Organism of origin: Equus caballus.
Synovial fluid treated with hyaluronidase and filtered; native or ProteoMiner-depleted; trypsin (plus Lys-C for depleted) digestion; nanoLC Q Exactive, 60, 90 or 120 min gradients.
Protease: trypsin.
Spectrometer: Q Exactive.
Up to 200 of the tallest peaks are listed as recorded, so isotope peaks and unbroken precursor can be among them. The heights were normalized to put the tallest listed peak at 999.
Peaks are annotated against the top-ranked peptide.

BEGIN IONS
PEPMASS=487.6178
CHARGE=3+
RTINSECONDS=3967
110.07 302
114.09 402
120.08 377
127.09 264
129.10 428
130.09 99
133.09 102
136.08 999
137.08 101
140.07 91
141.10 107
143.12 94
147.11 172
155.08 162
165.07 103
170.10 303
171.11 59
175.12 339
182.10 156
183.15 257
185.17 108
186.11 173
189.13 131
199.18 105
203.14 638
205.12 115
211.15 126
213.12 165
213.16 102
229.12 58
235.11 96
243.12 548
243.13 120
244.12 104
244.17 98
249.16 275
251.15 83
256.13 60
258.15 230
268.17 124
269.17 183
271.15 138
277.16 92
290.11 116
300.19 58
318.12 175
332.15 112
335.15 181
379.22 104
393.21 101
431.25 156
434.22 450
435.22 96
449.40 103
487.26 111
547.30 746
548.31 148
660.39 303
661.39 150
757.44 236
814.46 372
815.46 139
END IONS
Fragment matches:
136.08  imm. Y
137.08  imm. Y isotope
175.12  y1
249.16  a2
258.15  int. SGL
268.17  int. IGP
277.16  b2
318.12  y2-NH3
335.15  y2
379.22  y6²⁺
434.22  y3
435.22  y3 isotope
547.30  y4
548.31  y4 isotope
660.39  y5
661.39  y5 isotope
757.44  y6
814.46  y7
815.46  y7 isotope
Leading candidate: LYSGLIGPLIVC(+57.02)R (0.99)
Modifications: carbamidomethylation on C12 | Formula: C67H113N17O17S | Calculated mass: 1459.8221 Da | Mass error: +6.5 ppm | Explained intensity: 42% | Cleavages seen: 8 of 12 | Taxon: Equus caballus | Specificity: one end was not made by the enzyme | Order not fixed by the main ion series: L1-Y2, S3-I6